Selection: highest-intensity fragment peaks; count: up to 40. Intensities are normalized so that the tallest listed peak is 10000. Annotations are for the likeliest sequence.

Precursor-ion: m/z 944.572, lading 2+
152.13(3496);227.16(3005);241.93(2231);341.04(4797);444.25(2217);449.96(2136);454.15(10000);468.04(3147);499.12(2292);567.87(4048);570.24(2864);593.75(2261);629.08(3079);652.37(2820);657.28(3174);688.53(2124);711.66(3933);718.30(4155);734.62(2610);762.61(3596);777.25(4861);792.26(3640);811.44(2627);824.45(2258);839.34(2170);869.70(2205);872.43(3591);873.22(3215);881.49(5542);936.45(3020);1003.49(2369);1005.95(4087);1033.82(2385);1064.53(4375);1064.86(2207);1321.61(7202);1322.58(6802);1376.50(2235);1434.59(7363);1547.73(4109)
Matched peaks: b5 (454.15), y13 (1434.59), y12 (1321.61), y12 13C (1322.58), b9 (881.49), b4 (341.04), y10 (1064.53), y13^2 (718.30), y14 (1547.73), y8 (936.45), y12-18^2 (652.37), b8 (824.45), b3 (241.93), y7 (839.34)
Likeliest peptide: AAVVLIEQGAPQPIVVKR (confidence 99%)
Molecular formula: C86H150N24O23
Monoisotopic mass: 1887.1306 Da
Bond coverage: 8 of 17
Protein's organism: Cupriavidus necator
Residues the ladder does not order: A1-V3, E7-Q8, Q12-R18

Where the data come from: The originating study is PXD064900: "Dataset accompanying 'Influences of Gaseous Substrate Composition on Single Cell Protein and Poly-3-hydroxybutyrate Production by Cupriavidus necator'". Organism: Cupriavidus necator H16. Cupriavidus necator was grown in bioreactors on different H2:CO2 gas ratios (1:1, 3:1, 8:1) to study single cell protein and PHB production. Cell pellets were sampled on days 0, 1 and 7 for label-free proteomics to compare protein expression across gas ratios and time. The sample: strain: H16 (ATCC 17699); material: cell pellet; medium: defined minimal medium DSM 55 modified. Digested with trypsin. The data come from Orbitrap Fusion Lumos. The fragment scans are low resolution (about ±0.5 m/z).